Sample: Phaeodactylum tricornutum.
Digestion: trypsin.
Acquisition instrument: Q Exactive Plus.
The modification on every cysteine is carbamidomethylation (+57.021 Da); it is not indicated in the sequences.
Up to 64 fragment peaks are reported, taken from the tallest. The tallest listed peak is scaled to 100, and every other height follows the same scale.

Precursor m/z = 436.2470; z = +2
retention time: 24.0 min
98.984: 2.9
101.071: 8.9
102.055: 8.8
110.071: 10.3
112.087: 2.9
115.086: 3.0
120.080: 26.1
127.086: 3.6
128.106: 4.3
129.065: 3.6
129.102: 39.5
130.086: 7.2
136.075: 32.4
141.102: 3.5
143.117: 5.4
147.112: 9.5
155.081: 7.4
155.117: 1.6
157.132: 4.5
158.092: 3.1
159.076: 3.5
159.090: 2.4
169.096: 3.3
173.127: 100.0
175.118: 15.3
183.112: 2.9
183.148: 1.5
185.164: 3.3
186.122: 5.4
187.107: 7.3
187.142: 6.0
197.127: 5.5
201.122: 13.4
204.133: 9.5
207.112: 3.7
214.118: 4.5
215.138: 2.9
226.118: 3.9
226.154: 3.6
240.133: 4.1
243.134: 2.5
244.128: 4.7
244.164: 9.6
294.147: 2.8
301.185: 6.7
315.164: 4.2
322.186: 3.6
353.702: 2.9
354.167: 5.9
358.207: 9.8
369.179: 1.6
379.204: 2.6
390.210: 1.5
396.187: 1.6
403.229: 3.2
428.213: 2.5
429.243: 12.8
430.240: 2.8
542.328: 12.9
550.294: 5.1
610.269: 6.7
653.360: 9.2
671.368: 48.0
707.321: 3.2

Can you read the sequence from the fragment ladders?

With a charge of 2+, the precursor at m/z 436.2470 amounts to 870.479 Da as a neutral molecule.

y series, read from the C-terminus, beginning at water plus a proton (19.018):
y1 147.112: +128.094 = K
y2 244.164: +97.052 = P
y3 301.185: +57.021 = G
y4 358.207: +57.022 = G
y5 429.243: +71.036 = A
y6 542.328: +113.085 = L/I
y7 671.368: +129.040 = E
Last y ion to whole peptide (MH+): 200.12 = tentatively L/I + S, or T + V, order unknown

From these steps alone: <200.12>ELAGGPK. Mass does not tell L from I, so L stands for either.

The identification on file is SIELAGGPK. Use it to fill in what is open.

Gap 200.12 -> SI (200.116)
The whole peptide comes to 870.481 Da, against 870.479 measured.

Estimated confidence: 99%
Identified fragments: {"101.071": "internal AG-CO", "102.055": "imm. E", "127.086": "internal GP-CO", "129.065": "internal AG", "129.102": "y1-H2O", "130.086": "y1-NH3", "147.112": "y1", "155.081": "internal GP", "173.127": "a2", "183.112": "b2-H2O", "201.122": "b2", "215.138": "internal IE-CO", "226.154": "y2-H2O", "243.134": "internal IE", "244.164": "y2", "301.185": "y3", "358.207": "y4", "429.243": "y5", "542.328": "y6", "653.360": "y7-H2O", "671.368": "y7"}